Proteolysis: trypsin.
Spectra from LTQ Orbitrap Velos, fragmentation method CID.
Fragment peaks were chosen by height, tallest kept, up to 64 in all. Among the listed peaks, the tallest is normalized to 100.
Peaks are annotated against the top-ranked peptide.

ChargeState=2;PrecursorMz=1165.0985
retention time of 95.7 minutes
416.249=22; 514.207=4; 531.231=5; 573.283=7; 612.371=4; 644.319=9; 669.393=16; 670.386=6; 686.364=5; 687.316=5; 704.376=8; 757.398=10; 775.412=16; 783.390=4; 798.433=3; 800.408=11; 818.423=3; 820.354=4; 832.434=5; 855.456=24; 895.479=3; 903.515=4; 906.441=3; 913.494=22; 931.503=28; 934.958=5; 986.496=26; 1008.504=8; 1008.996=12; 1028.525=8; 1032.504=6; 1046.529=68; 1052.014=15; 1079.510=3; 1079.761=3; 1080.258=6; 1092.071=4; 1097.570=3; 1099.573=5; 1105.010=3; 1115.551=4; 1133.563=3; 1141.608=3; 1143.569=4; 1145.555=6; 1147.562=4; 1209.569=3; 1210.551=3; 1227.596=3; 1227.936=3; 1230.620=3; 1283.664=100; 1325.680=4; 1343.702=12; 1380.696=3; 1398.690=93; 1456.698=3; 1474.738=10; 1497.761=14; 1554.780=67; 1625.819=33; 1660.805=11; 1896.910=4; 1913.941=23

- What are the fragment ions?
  {"416.249": "y4", "612.371": "y6", "669.393": "y7", "686.364": "b6-H2O", "704.376": "b6", "757.398": "b7-H2O", "775.412": "b7", "798.433": "y8", "832.434": "b8", "855.456": "y9", "913.494": "b9-H2O", "931.503": "b9", "934.958": "y19++", "986.496": "y10", "1008.504": "y20++", "1028.525": "b10-H2O", "1046.529": "b10", "1052.014": "y21++", "1099.573": "y11", "1230.620": "b12", "1283.664": "y13", "1325.680": "b13-H2O", "1343.702": "b13", "1398.690": "y14", "1474.738": "b14", "1497.761": "y15", "1554.780": "y16", "1625.819": "y17", "1660.805": "b16", "1913.941": "b19"}

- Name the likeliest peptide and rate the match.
  ILSFGWAGVDPSIMGEGPVPATK
ID confidence: 0.99

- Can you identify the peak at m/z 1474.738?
  It is b14 at m/z 1474.738: the first 14 residues (ILSFGWAGVDPSIM), charge 1+.

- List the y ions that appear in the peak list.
  y4, y6, y7, y8, y9, y10, y11, y13, y14, y15, y16, y17, y19, y20 and y21.

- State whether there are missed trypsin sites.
  None were missed.

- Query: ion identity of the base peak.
  The ion at m/z 1283.664 is y13, corresponding to the last 13 residues (PSIMGEGPVPATK), charge 1+.